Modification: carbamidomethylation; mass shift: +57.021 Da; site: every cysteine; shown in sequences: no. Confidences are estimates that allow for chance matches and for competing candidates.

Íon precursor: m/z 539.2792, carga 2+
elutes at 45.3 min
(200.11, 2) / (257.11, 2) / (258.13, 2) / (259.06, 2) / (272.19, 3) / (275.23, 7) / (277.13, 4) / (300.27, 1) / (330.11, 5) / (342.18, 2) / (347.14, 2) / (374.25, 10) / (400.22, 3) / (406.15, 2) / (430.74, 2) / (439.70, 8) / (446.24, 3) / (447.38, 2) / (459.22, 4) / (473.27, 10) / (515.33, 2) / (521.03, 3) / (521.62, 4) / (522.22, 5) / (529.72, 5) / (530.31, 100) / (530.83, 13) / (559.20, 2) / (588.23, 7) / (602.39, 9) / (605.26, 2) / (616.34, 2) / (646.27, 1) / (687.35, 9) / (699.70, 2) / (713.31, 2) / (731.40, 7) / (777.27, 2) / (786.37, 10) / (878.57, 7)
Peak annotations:
275.23: y2
374.25: y3
473.27: y4
602.39: y5
731.40: y6
878.57: y7
439.70: y7²⁺
200.11: b2
347.14: b3
605.26: b5
330.11: b3-NH3
459.22: b4-NH3
588.23: b5-NH3
687.35: b6-NH3
786.37: b7-NH3
530.31: parent-H2O²⁺
Possible sequences:
* QAFEEVVQK, probability 0.99
Modified residues: none; Formula: C48H76N12O16; Calculated mass: 1076.5502 Da; Mass error: -5.9 ppm; Protein match: Uncharacterized protein (AB1Y20_018665, A0AB34JQK9); Residues: 162-170; Taxon: Prymnesium parvum; Neutral mass: 1076.544 Da

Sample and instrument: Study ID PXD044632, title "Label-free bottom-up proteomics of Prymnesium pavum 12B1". The sample was sourced from Prymnesium parvum. Sample conditions: strain: 12B1; material: lyophilized cell pellet; extract: tryptic peptides (urea/SDS lysate). The enzyme used for digestion was trypsin. The instrument was Orbitrap Fusion, and the fragmentation method was CID. Fragment tolerance: 0.5 m/z.